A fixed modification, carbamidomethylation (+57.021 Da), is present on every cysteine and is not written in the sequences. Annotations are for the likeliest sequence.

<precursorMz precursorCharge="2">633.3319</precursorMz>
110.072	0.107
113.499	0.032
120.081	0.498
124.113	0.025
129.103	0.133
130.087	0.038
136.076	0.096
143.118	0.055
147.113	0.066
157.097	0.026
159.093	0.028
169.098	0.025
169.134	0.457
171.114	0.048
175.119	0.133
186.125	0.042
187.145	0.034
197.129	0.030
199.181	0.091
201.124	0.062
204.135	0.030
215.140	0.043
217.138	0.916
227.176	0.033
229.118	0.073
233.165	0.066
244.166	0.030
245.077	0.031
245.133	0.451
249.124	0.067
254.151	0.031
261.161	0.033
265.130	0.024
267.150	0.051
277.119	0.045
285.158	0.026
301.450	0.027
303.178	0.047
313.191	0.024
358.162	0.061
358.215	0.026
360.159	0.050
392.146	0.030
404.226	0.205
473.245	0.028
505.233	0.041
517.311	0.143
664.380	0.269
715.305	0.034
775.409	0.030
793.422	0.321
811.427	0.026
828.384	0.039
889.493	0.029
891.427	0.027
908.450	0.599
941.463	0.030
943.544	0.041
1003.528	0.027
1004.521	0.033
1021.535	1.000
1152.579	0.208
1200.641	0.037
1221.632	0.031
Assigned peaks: y1 +R 175.119; y2 +Q 303.178; y3 +T 404.226; y4 +I 517.311; y5 +F 664.380; y6 +E 793.422; y7 +D 908.450; y8 +L 1021.535; y9 +M 1152.579; b2 +IM 245.133; b3 +L 358.215; b4 +D 473.245; y6-H2O 775.409; y7-NH3 891.427; y8-H2O 1003.528; a2 217.138; internal IT-CO 187.145; internal IT-H2O 197.129; internal LD-CO 201.124; internal IT 215.140; internal LD 229.118; internal FI-CO 233.165; internal DE 245.077; internal EF-CO 249.124; internal FI 261.161; internal EF 277.119; internal LDE 358.162; internal MLD 360.159; internal DEF 392.146; internal LDEF 505.233; immonium F 120.081
Putative peptide: IMLDEFITQR - 0.99
Mods: none
Molecular formula: C56H92N14O17S
Precursor mass error: +0.5 ppm
Matched intensity: 75%
Cleavages seen: 9 of 9
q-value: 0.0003
Protein match: Alcohol dehydrogenase 8b isoform X1 (adh8b, A0AC58H0Q9)
Residues: 340-349
Precursor neutral mass: 1264.649 Da

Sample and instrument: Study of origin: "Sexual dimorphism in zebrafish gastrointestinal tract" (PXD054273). The sample analysed here came from Danio rerio. Recorded for this sample: material: gastrointestinal tract. Peptides were produced with trypsin as the protease. The fragmentation method was HCD, and the measurements were made on Q Exactive HF.